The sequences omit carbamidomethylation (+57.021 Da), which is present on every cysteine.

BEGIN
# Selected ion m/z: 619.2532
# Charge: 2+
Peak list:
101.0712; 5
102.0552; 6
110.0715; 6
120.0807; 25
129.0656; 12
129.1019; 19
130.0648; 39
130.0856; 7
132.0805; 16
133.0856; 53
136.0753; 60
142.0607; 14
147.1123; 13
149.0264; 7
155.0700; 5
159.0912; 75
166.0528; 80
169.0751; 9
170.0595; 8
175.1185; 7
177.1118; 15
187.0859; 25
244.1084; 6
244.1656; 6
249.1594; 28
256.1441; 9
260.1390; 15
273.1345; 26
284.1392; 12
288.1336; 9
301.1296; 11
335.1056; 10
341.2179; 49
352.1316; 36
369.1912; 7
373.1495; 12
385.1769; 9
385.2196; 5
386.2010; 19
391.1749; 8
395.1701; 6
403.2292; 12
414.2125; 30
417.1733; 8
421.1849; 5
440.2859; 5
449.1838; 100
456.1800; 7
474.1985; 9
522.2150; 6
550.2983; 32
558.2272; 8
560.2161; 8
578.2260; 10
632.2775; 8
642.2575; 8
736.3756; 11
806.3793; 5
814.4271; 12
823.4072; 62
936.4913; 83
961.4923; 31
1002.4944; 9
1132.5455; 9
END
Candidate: TWEGWEPWM[Oxidation]
Confidence: 0.99
Modified residues: oxidation on M9
Calculated mass: 1236.4910 Da
Mass error: +0.7 ppm
Intensity explained: 29%
Bond coverage: 7 of 8
From protein: DNA-dependent protein kinase catalytic subunit (PRKDC, P78527)
Position in protein: 4120-4128
Species: Homo sapiens
Peaks accounted for: 102.06 (immonium E); 159.09 (immonium W); 166.05 (y1+); 260.14 (a2+); 288.13 (b2+); 352.13 (y2+); 373.15 (int(WEG)); 417.17 (b3+); 449.18 (y3+); 474.20 (b4+); 560.22 (y4-H2O+); 578.23 (y4+)

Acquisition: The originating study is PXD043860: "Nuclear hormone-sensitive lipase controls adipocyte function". Sample: Homo sapiens. The sample was digested using trypsin. The measurements were made on Q Exactive. These are deconvoluted peaks, so an ion of higher charge, the precursor included, can appear at its 1+ m/z.